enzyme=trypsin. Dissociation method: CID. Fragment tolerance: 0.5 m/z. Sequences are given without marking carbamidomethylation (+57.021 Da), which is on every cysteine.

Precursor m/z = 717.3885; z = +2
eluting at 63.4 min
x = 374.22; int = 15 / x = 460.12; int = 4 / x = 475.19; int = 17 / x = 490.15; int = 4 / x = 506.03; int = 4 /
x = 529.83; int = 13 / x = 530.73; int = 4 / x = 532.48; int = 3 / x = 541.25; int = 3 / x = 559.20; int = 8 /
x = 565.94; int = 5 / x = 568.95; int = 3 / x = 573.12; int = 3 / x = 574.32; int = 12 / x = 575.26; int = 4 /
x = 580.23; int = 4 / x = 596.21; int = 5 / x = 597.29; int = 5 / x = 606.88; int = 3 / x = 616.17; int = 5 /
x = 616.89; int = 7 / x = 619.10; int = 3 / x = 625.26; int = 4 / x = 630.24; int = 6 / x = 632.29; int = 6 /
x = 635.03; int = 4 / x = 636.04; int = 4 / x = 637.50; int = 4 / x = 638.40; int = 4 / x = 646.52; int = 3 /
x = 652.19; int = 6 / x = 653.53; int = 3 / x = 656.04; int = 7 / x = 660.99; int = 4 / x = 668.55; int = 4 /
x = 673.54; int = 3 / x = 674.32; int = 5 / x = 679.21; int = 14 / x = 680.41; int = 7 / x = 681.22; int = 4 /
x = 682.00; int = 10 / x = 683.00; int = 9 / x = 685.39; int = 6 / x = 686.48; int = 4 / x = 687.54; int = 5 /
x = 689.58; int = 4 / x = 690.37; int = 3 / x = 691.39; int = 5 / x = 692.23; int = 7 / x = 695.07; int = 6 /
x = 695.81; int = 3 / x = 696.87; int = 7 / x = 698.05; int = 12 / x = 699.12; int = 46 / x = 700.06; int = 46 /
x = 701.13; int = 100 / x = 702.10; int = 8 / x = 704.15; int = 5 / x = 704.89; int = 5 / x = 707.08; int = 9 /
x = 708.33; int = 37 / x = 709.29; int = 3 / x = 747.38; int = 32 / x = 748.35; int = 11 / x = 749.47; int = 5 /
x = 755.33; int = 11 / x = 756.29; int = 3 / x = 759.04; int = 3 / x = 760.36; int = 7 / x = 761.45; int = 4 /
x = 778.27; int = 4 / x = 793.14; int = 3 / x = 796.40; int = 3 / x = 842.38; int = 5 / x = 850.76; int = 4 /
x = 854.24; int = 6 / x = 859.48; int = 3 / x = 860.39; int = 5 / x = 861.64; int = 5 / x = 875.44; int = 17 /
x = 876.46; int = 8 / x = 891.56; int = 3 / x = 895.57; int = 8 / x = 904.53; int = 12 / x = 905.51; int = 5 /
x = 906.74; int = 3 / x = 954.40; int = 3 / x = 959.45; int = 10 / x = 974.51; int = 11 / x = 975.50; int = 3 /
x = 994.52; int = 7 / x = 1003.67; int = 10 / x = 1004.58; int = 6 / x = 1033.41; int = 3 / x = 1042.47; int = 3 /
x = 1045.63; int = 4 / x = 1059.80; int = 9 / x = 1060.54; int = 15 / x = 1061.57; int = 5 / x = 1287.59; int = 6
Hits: {"GISMAVDSVVTNLK": "99%"}
Formula: C61H108N16O21S; Precursor mass error: +2.0 ppm; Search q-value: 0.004; Neutral mass: 1432.762 Da
Annotation:
374.22  y3
460.12  b5
475.19  y4
541.25  b6-H2O
559.20  b6
574.32  y5
575.26  y5+i
673.54  y6
674.32  b7
708.33  p-H2O^2
760.36  y7
842.38  b9-H2O
860.39  b9
875.44  y8
876.46  y8+i
959.45  b10
974.51  y9
975.50  y9+i
1042.47  b11-H2O
1045.63  y10
1060.54  b11
1061.57  b11+i
1287.59  b13